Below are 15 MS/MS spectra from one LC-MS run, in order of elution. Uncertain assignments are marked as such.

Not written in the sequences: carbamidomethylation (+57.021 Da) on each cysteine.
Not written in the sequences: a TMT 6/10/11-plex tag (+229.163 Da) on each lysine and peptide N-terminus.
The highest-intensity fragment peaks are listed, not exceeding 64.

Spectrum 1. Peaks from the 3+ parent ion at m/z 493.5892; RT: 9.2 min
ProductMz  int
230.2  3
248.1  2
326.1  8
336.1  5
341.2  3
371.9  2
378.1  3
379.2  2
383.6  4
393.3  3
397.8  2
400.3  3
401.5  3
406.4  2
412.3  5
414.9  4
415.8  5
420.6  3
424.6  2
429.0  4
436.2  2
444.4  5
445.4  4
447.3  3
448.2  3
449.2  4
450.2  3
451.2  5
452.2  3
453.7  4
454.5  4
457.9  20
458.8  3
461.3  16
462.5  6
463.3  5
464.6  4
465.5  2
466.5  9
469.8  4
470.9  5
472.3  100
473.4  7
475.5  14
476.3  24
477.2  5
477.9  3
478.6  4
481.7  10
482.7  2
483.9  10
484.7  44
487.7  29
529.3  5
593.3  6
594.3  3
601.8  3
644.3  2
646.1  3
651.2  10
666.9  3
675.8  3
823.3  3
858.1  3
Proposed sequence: VENVASSSGPM[Oxidation]R
Match confidence: tentative, 50%
Lower-ranked matches: none close
Annotated peaks: {"487.7": "parent-H2O+++", "476.3": "y4+", "326.1": "y6++", "477.2": "y4+ isotope"}

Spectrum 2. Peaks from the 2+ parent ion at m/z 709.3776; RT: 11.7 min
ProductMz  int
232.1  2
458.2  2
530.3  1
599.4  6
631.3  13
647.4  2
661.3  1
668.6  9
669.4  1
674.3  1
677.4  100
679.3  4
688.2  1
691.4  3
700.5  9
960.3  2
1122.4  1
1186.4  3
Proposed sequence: EM[Oxidation]ANLRPEGR
Match confidence: good, 90%
Lower-ranked matches: none close
Annotated peaks: {"700.5": "parent-H2O++", "691.4": "b4+", "1186.4": "b8+", "458.2": "y4+", "232.1": "y2+", "674.3": "b4-NH3+"}

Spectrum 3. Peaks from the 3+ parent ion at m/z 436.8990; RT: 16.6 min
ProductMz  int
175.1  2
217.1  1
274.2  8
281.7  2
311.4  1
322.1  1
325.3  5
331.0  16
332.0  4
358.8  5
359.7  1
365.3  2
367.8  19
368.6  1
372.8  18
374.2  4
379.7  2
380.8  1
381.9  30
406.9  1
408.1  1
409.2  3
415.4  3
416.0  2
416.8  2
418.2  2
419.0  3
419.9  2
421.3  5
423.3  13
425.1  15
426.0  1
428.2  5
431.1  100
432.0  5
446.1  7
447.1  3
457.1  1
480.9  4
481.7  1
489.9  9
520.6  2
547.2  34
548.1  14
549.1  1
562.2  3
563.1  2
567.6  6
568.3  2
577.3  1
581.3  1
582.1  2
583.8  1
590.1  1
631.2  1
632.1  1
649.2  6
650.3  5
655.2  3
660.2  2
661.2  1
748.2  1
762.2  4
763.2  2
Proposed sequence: MEAVGCTRR
Match confidence: tentative, 55%
Lower-ranked matches: none close
Annotated peaks: {"431.1": "parent-H2O+++", "331.0": "y2+", "489.9": "b7++ or b2+", "649.2": "y5+", "567.6": "b8++", "660.2": "b4+", "661.2": "b4+ isotope"}

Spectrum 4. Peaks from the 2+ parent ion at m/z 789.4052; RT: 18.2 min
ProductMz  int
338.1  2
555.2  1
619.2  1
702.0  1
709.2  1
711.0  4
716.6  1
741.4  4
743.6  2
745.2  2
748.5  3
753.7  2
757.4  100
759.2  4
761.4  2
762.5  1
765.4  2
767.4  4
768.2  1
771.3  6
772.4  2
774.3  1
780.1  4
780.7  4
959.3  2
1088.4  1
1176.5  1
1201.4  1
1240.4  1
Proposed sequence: M[Oxidation]IELHNQEYR
Match confidence: good, 90%
Lower-ranked matches: none close
Annotated peaks: {"338.1": "y2+", "619.2": "b3+"}

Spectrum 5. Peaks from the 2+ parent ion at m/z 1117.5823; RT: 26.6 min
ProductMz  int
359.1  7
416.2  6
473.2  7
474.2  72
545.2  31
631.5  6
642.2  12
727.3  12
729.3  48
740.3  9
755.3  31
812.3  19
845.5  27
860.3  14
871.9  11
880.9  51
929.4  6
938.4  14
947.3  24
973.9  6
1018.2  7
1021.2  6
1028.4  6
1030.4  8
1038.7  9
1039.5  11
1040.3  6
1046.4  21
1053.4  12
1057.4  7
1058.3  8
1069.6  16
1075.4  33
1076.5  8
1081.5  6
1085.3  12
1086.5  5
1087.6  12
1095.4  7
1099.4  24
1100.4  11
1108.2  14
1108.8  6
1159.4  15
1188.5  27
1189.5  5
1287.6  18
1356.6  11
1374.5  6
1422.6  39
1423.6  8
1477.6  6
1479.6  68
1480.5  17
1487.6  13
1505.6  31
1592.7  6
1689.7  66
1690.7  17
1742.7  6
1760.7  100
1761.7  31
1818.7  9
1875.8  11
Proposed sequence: EDAPIGPHLQSMPSEQIR
Match confidence: firm, 99%
Lower-ranked matches: none close
Annotated peaks: {"1760.7": "y16+", "474.2": "b2+", "1479.6": "y13+", "1689.7": "y15+", "880.9": "y16++", "729.3": "y6+", "1422.6": "y12+", "1075.4": "y9+", "1761.7": "y16+ isotope", "1505.6": "b12+", "755.3": "b5+", "545.2": "y4+ or b3+", "845.5": "y15++ or b14++", "1188.5": "y10+", "947.3": "y8+", "1046.4": "b8+", "812.3": "b6+", "1287.6": "b10+", "1480.5": "y13+ isotope", "1690.7": "y15+ isotope", "1159.4": "b9+", "1108.2": "parent-H2O++", "938.4": "y17++", "860.3": "y7+", "1487.6": "b12-H2O+", "642.2": "b4+", "727.3": "a5+", "871.9": "y16-H2O++", "1356.6": "b11-H2O+", "1875.8": "y17+", "740.3": "y13++", "1818.7": "b15+", "1030.4": "b17++", "1423.6": "y12+ isotope", "1076.5": "y9+ isotope", "1058.3": "y9-NH3+", "1057.4": "y9-H2O+", "359.1": "b1+", "1742.7": "y16-H2O+", "1477.6": "a12+", "1592.7": "y14+", "416.2": "y3+", "1374.5": "b11+", "973.9": "b16++", "1028.4": "b8-H2O+", "1189.5": "y10+ isotope"}

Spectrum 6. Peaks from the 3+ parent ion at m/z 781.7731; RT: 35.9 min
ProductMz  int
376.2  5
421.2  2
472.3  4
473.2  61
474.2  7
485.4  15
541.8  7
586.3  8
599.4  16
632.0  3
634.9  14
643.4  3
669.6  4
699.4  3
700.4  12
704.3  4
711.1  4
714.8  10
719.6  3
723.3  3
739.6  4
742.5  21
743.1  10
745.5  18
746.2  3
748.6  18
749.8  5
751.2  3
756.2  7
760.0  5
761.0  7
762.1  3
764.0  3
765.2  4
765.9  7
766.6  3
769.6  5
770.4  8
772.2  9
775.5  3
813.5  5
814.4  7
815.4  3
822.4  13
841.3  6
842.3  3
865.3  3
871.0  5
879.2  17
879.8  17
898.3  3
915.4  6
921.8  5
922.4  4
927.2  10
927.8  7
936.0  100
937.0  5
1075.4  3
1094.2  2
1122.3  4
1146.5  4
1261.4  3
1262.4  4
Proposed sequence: LFTIHQIDACTNNLPK
Match confidence: firm, 99%
Lower-ranked matches: none close
Annotated peaks: {"936.0": "b14++", "473.2": "y2+", "879.2": "b13++", "599.4": "b8++", "485.4": "b6++", "634.9": "b9++", "822.4": "b12++", "700.4": "y4+", "927.2": "b14-H2O++ or y14++", "743.1": "y11-H2O++", "714.8": "b10++", "586.3": "y3+", "814.4": "y5+", "474.2": "y2+ isotope", "915.4": "y6+", "841.3": "b5+", "376.2": "y1+", "1146.5": "y8+", "704.3": "b4+", "472.3": "b2-H2O+", "842.3": "b5+ isotope", "815.4": "y5+ isotope", "1075.4": "y7+"}

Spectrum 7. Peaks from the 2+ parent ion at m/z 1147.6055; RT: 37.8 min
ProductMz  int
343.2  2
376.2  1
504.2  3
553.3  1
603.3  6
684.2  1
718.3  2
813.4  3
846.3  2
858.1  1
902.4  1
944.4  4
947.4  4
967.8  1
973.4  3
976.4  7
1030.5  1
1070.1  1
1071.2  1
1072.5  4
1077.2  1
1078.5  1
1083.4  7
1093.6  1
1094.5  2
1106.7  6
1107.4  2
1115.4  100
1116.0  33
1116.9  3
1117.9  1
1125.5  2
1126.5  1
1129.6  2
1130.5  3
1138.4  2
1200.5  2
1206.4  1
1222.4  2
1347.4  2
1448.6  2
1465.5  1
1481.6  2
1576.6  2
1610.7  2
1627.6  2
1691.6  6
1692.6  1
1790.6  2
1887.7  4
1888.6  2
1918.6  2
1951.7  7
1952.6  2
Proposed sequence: LPLMECVQM[Oxidation]TQDVQK
Match confidence: firm, 99%
Lower-ranked matches: none close
Annotated peaks: {"976.4": "y14++", "1691.6": "b12+", "603.3": "y3+", "1072.5": "b7+", "947.4": "y6+", "973.4": "b6+", "813.4": "b5+", "504.2": "y2+", "343.2": "b1+", "718.3": "y4+", "1481.6": "y10+", "1222.4": "y8+", "1094.5": "y7+", "1610.7": "y11+", "1448.6": "b10+", "1200.5": "b8+", "553.3": "b3+", "1692.6": "b12+ isotope", "376.2": "y1+"}

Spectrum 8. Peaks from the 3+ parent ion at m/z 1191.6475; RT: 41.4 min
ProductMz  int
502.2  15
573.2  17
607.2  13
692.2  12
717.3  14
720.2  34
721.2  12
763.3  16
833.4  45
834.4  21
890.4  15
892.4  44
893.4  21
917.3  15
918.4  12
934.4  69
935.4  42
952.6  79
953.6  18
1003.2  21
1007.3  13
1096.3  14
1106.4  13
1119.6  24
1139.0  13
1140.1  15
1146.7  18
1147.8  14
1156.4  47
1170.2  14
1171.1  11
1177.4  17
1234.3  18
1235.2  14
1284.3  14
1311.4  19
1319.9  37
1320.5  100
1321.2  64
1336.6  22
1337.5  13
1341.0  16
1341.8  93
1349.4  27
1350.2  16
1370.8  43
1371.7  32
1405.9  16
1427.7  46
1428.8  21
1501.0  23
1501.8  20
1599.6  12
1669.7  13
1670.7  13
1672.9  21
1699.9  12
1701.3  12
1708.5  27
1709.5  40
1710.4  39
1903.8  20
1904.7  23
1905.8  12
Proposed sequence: SANAFLTPSYTWTPLKTEVDESQATK
Match confidence: firm, 99%
Lower-ranked matches: none close
Annotated peaks: {"1320.5": "y19++", "952.6": "y13++", "934.4": "b7+", "1427.7": "y21++", "833.4": "b6+", "892.4": "y6+", "1370.8": "y20++", "935.4": "b7+ isotope", "720.2": "b5+", "1119.6": "b16++", "1501.0": "y22++", "1336.6": "y10+", "1003.2": "y14++", "834.4": "b6+ isotope", "893.4": "y6+ isotope", "1234.3": "b18++", "1146.7": "y16++", "573.2": "b4+", "1405.9": "b21++", "763.3": "y5+", "502.2": "b3+", "917.3": "b7-NH3+", "1096.3": "y15++", "1106.4": "y8+", "1669.7": "b13+", "1670.7": "b13+ isotope", "1007.3": "y7+", "1337.5": "y10+ isotope", "1599.6": "b25++", "721.2": "b5+ isotope"}

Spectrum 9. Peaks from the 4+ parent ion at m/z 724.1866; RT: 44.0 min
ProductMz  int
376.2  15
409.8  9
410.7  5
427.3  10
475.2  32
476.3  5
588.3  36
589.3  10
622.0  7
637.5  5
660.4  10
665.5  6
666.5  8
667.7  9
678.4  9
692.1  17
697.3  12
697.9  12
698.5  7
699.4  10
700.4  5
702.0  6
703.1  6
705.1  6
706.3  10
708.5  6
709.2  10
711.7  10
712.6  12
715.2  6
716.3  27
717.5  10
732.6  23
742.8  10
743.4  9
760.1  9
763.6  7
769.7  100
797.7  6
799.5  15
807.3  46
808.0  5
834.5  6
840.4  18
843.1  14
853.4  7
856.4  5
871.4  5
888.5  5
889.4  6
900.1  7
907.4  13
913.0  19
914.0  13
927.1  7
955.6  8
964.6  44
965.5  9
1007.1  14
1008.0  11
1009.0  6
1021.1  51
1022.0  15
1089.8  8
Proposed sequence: VEAGGLKELEISWGLHQIVK
Match confidence: firm, 99%
Lower-ranked matches: none close
Annotated peaks: {"769.7": "y11++ or b17+++", "1021.1": "b15++", "807.3": "b18+++", "964.6": "b14++", "588.3": "y3+", "475.2": "y2+", "716.3": "y4+", "840.4": "b19+++", "376.2": "y1+", "799.5": "b11++", "843.1": "b12++", "699.4": "y4-NH3+", "427.3": "y5++", "589.3": "y3+ isotope", "717.5": "y4+ isotope", "742.8": "b10++", "678.4": "b9++", "1089.8": "b16++", "622.0": "b8++", "853.4": "y5+", "476.3": "y2+ isotope", "700.4": "y4-NH3+ isotope"}

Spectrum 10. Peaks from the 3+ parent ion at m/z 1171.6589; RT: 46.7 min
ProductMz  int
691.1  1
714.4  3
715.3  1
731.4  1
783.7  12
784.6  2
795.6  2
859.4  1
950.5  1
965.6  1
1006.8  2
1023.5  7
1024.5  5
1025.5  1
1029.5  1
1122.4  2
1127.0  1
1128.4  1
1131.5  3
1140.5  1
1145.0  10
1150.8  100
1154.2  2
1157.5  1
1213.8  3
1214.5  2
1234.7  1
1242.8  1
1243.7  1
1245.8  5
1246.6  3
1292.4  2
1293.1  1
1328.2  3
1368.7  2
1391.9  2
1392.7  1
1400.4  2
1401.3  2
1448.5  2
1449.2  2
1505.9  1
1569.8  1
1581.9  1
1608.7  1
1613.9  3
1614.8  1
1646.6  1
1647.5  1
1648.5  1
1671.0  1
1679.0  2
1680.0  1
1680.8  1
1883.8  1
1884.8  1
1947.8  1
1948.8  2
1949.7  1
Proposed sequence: M[Oxidation]QILQAVQTNELAFDNAKPVISPLELR
Match confidence: firm, 99%
Lower-ranked matches: none close
Annotated peaks: {"783.7": "y12++", "1023.5": "y9+", "1245.8": "b18++", "1024.5": "y9+ isotope", "1328.2": "y22++", "1448.5": "y24++"}

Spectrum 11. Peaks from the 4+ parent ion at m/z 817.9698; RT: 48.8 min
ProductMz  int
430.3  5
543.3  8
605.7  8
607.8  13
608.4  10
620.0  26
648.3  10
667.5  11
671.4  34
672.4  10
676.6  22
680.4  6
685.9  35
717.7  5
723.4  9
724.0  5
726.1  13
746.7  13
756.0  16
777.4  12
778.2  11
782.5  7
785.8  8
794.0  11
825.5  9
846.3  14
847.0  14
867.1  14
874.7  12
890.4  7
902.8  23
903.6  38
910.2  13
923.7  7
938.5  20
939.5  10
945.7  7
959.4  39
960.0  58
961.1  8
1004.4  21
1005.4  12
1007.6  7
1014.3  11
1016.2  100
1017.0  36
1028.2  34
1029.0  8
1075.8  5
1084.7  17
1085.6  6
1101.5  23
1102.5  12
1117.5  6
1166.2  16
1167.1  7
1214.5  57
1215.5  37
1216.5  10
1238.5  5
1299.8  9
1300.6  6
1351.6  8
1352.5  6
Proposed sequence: TVIQPGIYHPDIQLLHPINLEFLVNR
Match confidence: firm, 99%
Lower-ranked matches: none close
Annotated peaks: {"1016.2": "y17++", "960.0": "b15++", "1214.5": "y10+", "1215.5": "y10+ isotope", "685.9": "b16+++", "1028.2": "b16++", "671.4": "b4+", "620.0": "b9++", "1101.5": "b8+", "902.8": "b14++", "1004.4": "y8+", "938.5": "b7+", "1084.7": "y18++", "756.0": "b18+++", "1166.2": "y19++", "847.0": "b13++", "726.1": "b11++", "607.8": "y10++", "910.2": "y15++", "1102.5": "b8+ isotope", "874.7": "b21+++", "1005.4": "y8+ isotope", "777.4": "y6+", "794.0": "b19+++", "648.3": "y5+", "672.4": "b4+ isotope", "939.5": "b7+ isotope", "825.5": "b6+", "723.4": "y18+++", "1299.8": "y22++", "1351.6": "y11+", "543.3": "b3+", "890.4": "y7+", "782.5": "b12++", "1352.5": "y11+ isotope", "1117.5": "y9+", "430.3": "b2+", "1238.5": "b9+"}

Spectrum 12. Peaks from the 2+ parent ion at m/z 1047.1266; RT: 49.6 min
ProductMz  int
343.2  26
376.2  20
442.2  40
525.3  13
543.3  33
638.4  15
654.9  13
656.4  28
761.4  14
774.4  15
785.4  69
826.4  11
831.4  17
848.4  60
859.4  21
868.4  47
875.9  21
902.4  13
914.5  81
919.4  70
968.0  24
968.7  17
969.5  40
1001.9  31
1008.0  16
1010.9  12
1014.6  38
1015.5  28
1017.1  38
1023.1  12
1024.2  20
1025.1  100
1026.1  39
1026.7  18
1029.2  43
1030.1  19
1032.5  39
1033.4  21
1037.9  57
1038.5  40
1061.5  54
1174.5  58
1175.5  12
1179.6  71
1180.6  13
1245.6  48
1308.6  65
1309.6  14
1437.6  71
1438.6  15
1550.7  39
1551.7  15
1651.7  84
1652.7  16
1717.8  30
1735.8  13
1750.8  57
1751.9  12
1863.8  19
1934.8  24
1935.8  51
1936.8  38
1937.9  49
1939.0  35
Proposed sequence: LVTLEEFLASTQRK
Match confidence: firm, 99%
Lower-ranked matches: none close
Annotated peaks: {"1651.7": "y12+", "914.5": "b6+", "1437.6": "y10+", "1179.6": "y8+", "919.4": "y6+", "785.4": "b5+", "1308.6": "y9+", "848.4": "y5+", "1174.5": "b8+", "1750.8": "y13+", "1037.9": "parent-H2O++", "1061.5": "b7+", "1245.6": "b9+", "442.2": "b2+", "1032.5": "y7+", "1550.7": "y11+", "543.3": "b3+", "1717.8": "b13+", "656.4": "b4+", "343.2": "b1+", "1033.4": "y7+ isotope", "859.4": "b13++", "875.9": "y13++", "376.2": "y1+", "831.4": "y5-NH3+", "1652.7": "y12+ isotope", "638.4": "b4-H2O+", "1438.6": "y10+ isotope", "1551.7": "y11+ isotope", "761.4": "y4+", "1309.6": "y9+ isotope", "654.9": "y9++", "525.3": "b3-H2O+", "1180.6": "y8+ isotope", "902.4": "y6-NH3+", "1751.9": "y13+ isotope", "1175.5": "b8+ isotope", "826.4": "y12++"}

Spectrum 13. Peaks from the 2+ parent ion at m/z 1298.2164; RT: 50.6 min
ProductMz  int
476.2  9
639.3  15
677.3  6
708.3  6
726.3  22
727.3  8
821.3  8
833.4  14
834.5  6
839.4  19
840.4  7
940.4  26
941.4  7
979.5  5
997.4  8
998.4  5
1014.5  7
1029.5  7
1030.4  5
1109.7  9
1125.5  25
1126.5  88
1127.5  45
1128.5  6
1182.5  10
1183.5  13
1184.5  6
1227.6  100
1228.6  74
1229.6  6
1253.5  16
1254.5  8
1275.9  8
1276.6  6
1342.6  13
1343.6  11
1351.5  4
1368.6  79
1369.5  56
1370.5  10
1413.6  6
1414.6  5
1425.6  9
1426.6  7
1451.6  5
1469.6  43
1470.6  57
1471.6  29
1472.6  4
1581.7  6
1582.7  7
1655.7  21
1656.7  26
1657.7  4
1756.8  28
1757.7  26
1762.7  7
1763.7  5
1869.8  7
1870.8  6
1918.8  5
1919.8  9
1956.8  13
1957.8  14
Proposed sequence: VFYSITGQGADTPPVGVFIIER
Match confidence: firm, 99%
Lower-ranked matches: none close
Annotated peaks: {"1227.6": "y11+", "1126.5": "y10+", "1368.6": "b11+", "1228.6": "y11+ isotope", "1470.6": "y14+", "1369.5": "b11+ isotope", "1127.5": "y10+ isotope", "1469.6": "b12+", "1471.6": "y14+ isotope", "1756.8": "y17+", "940.4": "b6+", "1757.7": "y17+ isotope", "1656.7": "y16+ isotope", "1125.5": "b8+", "726.3": "b4+", "1655.7": "y16+", "839.4": "b5+", "1253.5": "b10+", "639.3": "b3+", "833.4": "y7+", "1957.8": "y19+ isotope", "1956.8": "y19+", "1342.6": "y12+", "1343.6": "y12+ isotope", "1182.5": "b9+", "476.2": "b2+", "821.3": "b5-H2O+", "1254.5": "b10+ isotope", "727.3": "b4+ isotope", "997.4": "b7+", "1762.7": "b15+", "1029.5": "y9+", "840.4": "b5+ isotope", "1582.7": "y15-NH3+ isotope", "941.4": "b6+ isotope", "1869.8": "y18+", "1413.6": "y13+", "1581.7": "y15-NH3+", "677.3": "y5+", "1870.8": "y18+ isotope", "708.3": "b4-H2O+", "834.5": "y7+ isotope", "1414.6": "y13+ isotope", "1763.7": "b15+ isotope", "1918.8": "b17+", "979.5": "b7-H2O+", "1030.4": "y9+ isotope", "998.4": "b7+ isotope", "1451.6": "b12-H2O+", "1351.5": "b11-NH3+"}

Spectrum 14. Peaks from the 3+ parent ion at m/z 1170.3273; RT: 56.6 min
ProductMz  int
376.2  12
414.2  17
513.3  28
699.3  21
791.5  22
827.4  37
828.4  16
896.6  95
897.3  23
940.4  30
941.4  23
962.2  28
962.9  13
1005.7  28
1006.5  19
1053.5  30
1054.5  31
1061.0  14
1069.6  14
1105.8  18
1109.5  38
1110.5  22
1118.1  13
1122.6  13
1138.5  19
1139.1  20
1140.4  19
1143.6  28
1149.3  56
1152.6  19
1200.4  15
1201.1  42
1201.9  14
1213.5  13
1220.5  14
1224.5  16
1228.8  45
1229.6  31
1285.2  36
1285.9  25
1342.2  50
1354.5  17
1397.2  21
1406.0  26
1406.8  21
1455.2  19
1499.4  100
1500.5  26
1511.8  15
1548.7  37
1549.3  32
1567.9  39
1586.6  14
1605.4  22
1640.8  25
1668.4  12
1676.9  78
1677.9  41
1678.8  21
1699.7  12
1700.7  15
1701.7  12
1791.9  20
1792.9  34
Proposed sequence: AIVWQLLCSAQSMPIKDQYSELLK
Match confidence: firm, 99%
Lower-ranked matches: none close
Annotated peaks: {"896.6": "y11++", "1676.9": "y10-H2O+", "1342.2": "y19++", "1228.8": "y17++", "1201.1": "b17++", "1677.9": "y10-H2O+ isotope", "1109.5": "y7+", "827.4": "b5+", "1548.7": "y22++", "1285.2": "y18++", "940.4": "b6+", "1053.5": "b7+", "1005.7": "y13++", "1143.6": "b16++", "962.2": "y12++", "513.3": "b3+", "1406.0": "y20++", "1110.5": "y7+ isotope", "791.5": "y9++", "699.3": "b4+", "1791.9": "y11+", "414.2": "b2+", "828.4": "b5+ isotope", "1224.5": "y8+", "1586.6": "b12+", "1069.6": "y14++", "1213.5": "b8+", "376.2": "y1+"}

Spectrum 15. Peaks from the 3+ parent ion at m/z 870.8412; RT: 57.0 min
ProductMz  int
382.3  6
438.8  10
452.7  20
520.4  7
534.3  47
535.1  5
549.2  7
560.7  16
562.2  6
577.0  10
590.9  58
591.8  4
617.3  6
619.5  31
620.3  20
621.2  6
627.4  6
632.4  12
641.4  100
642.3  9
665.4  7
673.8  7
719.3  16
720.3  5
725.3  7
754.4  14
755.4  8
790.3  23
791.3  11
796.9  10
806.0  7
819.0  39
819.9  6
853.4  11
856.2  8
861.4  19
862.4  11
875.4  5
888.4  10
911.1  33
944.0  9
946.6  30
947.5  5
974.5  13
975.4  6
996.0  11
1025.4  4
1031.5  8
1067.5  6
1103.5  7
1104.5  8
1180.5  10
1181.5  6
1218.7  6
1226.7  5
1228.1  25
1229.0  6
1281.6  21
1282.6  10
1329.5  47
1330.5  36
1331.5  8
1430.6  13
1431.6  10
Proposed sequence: GKFIYITPEELAAVANFIR
Match confidence: firm, 99%
Lower-ranked matches: none close
Annotated peaks: {"641.4": "b7++", "590.9": "b6++", "534.3": "b5++", "1329.5": "y12+", "819.0": "b10++", "1330.5": "y12+ isotope", "911.1": "b12++", "946.6": "b13++", "790.3": "y7+", "1281.6": "b7+", "452.7": "b4++", "620.3": "y5+", "861.4": "y8+", "719.3": "y6+", "754.4": "b9++", "1430.6": "y13+", "974.5": "y9+", "862.4": "y8+ isotope", "996.0": "b14++", "791.3": "y7+ isotope", "1180.5": "b6+", "1282.6": "b7+ isotope", "1431.6": "y13+ isotope", "1031.5": "b15++", "1103.5": "y10+", "665.4": "y12++", "549.2": "y4+", "1067.5": "b5+", "621.2": "y5+ isotope", "627.4": "b2-NH3+", "975.4": "y9+ isotope", "1181.5": "b6+ isotope", "1218.7": "b18++", "720.3": "y6+ isotope", "875.4": "b11++"}

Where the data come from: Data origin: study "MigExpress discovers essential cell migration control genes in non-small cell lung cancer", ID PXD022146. Derived from Homo sapiens. Proteomes of 54 non-small cell lung cancer cell lines, classed by measured migration speed, were profiled to find genes whose expression differs between fast- and slow-migrating cells. Cell lines were multiplexed with TMT10plex together with a pooled reference, and each plex was fractionated before LC-MS. Urea lysis, in-solution tryptic digestion, SepPAK cleanup, TMT10plex labelling, trimodal mixed-mode fractionation into 32 fractions; DDA multi-notch MS3 on Orbitrap Fusion Lumos, 1 h gradient per fraction. Experimental condition: material: cultured cells (cell lysate); medium: RPMI with 10% FBS. Digestion: trypsin. Note that the data were acquired on Orbitrap Fusion Lumos with CID fragmentation. Low-resolution MS/MS; allow 0.5 m/z on fragment masses.